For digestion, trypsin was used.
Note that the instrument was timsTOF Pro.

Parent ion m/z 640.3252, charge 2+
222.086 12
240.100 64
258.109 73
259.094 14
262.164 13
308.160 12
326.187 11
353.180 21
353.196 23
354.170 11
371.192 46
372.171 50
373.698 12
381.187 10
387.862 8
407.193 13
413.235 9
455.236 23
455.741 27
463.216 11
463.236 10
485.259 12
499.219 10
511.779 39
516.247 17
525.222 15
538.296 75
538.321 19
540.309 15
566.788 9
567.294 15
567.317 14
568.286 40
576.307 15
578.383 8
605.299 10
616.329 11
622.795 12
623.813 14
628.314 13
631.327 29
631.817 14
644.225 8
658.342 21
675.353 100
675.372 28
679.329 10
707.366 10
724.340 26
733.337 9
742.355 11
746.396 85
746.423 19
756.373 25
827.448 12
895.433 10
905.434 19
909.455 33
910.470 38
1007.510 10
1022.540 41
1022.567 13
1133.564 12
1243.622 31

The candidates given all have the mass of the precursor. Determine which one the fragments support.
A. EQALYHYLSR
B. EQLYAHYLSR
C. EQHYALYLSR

B = EQLYAHYLSR. Series b and y, matched ions: 7 for A, 12 for B and 5 for C.

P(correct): 99%
Fragment matches: 538.296 is y4 | 675.353 is y5 | 746.396 is y6 | 373.698 is y6++ | 909.455 is y7 | 455.236 is y7++ | 1022.540 is y8 | 511.779 is y8++ | 258.109 is b2 | 371.192 is b3 | 605.299 is b5 | 742.355 is b6 | 658.342 is y5-NH3 | 1133.564 is y9-NH3 | 566.788 is y9-H2O++ | 567.294 is y9-NH3++ | 240.100 is b2-H2O | 353.180 is b3-H2O | 354.170 is b3-NH3 | 516.247 is b4-H2O | 724.340 is b6-H2O | 631.327 is precursor-H2O++ | 631.817 is precursor-NH3++ | 455.741 is y7++ 13C